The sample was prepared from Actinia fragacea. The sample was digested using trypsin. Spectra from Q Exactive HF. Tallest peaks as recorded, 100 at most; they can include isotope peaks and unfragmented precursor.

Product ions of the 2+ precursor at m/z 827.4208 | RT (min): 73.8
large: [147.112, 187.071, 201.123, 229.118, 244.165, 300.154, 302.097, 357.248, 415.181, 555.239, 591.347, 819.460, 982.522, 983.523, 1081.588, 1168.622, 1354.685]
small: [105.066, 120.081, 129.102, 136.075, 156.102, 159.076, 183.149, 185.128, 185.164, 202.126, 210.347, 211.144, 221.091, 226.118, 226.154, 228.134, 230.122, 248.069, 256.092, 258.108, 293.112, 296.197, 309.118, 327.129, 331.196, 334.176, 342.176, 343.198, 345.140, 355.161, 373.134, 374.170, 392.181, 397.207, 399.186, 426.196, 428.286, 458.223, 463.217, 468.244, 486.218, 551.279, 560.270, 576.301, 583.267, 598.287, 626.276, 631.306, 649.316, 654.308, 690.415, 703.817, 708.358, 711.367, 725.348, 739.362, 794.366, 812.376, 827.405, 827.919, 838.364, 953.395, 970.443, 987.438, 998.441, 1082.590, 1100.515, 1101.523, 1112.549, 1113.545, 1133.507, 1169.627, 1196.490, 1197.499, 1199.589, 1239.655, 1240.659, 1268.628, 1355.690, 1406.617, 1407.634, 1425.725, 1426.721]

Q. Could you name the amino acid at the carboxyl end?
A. The residue is lysine (K).

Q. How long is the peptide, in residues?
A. 15 residues in total.

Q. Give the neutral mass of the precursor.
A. By the relation M = (m/z − 1.00728) × 2, M is 1652.827 Da.

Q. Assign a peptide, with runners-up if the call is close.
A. DIADASVYEVYALPK, probability 0.99

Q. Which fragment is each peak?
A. 201.123 (a2) | 229.118 (b2) | 244.165 (y2) | 982.522 (y8) | 1168.622 (y10) | 415.181 (b4) | 357.248 (y3) | 300.154 (b3) | 983.523 (y8 13C) | 591.347 (y5) | 1081.588 (y9) | 555.239 (b6-H2O) | 819.460 (y7) | 1354.685 (y12) | 187.071 (internal AD) | 147.112 (y1) | 1425.725 (y13) | 1169.627 (y10 13C) | 486.218 (b5) | 136.075 (immonium Y) | 428.286 (y4) | 690.415 (y6) | 258.108 (internal ADA) | 129.102 (y1-H2O) | 463.217 (internal EVYA) | 1426.721 (y13 13C) | 392.181 (internal VYE) | 226.154 (y2-H2O) | 1239.655 (y11) | 183.149 (internal LP-CO) | 1355.690 (y12 13C) | 1082.590 (y9 13C) | 345.140 (internal ADAS) | 576.301 (y10-NH3++) | 202.126 (a2 13C) | 654.308 (b7-H2O) | 1240.659 (y11 13C) | 293.112 (internal YE) | 185.128 (internal IA) | 159.076 (internal AS) | 458.223 (a5) | 230.122 (b2 13C) | 334.176 (internal VYA) | 211.144 (internal LP) | 374.170 (internal VYE-H2O)